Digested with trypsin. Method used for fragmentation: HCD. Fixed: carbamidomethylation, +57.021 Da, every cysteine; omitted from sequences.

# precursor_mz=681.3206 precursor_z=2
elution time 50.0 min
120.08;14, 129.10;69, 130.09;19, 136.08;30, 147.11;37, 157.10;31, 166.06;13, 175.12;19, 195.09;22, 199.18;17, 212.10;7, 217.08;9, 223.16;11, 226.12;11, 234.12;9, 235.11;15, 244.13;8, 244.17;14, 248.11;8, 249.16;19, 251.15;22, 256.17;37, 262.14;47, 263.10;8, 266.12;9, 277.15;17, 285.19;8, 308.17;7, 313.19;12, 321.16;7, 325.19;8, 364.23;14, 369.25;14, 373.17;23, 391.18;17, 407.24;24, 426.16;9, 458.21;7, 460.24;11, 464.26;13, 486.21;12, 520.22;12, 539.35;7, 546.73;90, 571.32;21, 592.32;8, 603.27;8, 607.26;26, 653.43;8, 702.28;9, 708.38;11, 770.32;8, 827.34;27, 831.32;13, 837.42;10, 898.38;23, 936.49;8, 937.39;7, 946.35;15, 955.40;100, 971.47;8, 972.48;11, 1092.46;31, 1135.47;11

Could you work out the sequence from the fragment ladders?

Neutral precursor mass: 1360.627 Da, from m/z 681.3206 at charge 2+.

We read the y series from the C-terminus, starting from water plus a proton (19.018):
y1 147.11: +128.09 = K
y2 262.14: +115.03 = D
y3 391.18: +129.04 = E
y4 520.22: +129.04 = E
y5 607.26: +87.04 = S
y6 770.32: +163.06 = Y
y7 827.34: +57.02 = G
y8 898.38: +71.04 = A
y9 955.40: +57.02 = G
y10 1092.46: +137.06 = H
Last y ion to whole peptide (MH+): 269.17 = perhaps L/I + R (order unknown)

We read the b series from the N-terminus, starting from a proton (1.007):
b? 157.10: +156.09 = perhaps R, or G + V (order unknown)
b? 407.24: +250.14 = perhaps H + L/I (order unknown)
b? 464.26: +57.02 = G
b? 592.32: +128.06 = perhaps Q, or A + G (order unknown)

Given the precursor mass, the b ion at 157.10 and the y ion at 1092.46 break bonds that are 113.08 apart: L/I

These steps get as far as [156.09]LHGAGYSEEDK, leaving the gaps open. Leu and Ile weigh the same, so both are written L.

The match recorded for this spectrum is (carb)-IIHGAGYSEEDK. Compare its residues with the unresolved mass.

Gap 156.09 -> (carb)-I (156.090)
The peptide's calculated mass is 1360.626 Da.

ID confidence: confident, 99%
Identified fragments:
y9	955.40
y10^2	546.73
a1	129.10
y2	262.14
y1	147.11
b1	157.10
y10	1092.46
imm(Y)	136.08
y7	827.34
y5	607.26
b3	407.24
y8	898.38
y3-H2O	373.17
internal IH	251.15
internal HG	195.09
y1-NH3	130.09
y3	391.18
b4	464.26
y4	520.22
internal IH-CO	223.16
internal HGA	266.12
internal SE	217.08
y2-H2O	244.13
y6	770.32
b6	592.32
y11^2	603.27
y9-H2O	937.39
internal IHG	308.17